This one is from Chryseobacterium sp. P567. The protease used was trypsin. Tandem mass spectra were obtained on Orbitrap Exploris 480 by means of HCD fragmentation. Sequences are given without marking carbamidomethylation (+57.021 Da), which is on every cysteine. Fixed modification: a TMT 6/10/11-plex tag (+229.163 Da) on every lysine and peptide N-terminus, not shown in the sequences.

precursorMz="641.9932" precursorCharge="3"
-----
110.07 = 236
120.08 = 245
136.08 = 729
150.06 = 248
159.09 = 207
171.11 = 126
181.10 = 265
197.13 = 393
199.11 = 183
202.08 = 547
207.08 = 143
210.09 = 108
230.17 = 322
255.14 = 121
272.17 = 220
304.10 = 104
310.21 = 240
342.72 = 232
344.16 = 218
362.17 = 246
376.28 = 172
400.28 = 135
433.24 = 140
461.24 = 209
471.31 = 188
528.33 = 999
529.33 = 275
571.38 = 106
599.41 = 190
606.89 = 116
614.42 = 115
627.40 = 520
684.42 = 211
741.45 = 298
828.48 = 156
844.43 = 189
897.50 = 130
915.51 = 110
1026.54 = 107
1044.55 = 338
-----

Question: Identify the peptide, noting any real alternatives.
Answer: {"GIAGVGGSSEPTYVVNGM": 0.99}

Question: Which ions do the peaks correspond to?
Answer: 136.08 [imm. Y], 150.06 [y1], 171.11 [internal PT-CO], 181.10 [internal PT-H2O], 199.11 [internal PT], 207.08 [y2], 230.17 [whole tag], 304.10 [y3-NH3], 344.16 [internal PTY-H2O], 362.17 [internal PTY], 400.28 [b2], 461.24 [internal PTYV], 471.31 [b3], 528.33 [b4], 599.41 [a5], 627.40 [b5], 684.42 [b6], 741.45 [b7], 828.48 [b8], 897.50 [b9-H2O], 915.51 [b9], 1026.54 [b10-H2O], 1044.55 [b10]

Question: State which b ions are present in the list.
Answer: b2, b3, b4, b5, b6, b7, b8, b9 and b10.

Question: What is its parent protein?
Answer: SusC/RagA family TonB-linked outer membrane protein (EU348_04210, A0A411DJ50, Chryseobacterium indologenes), residues 103 to 120.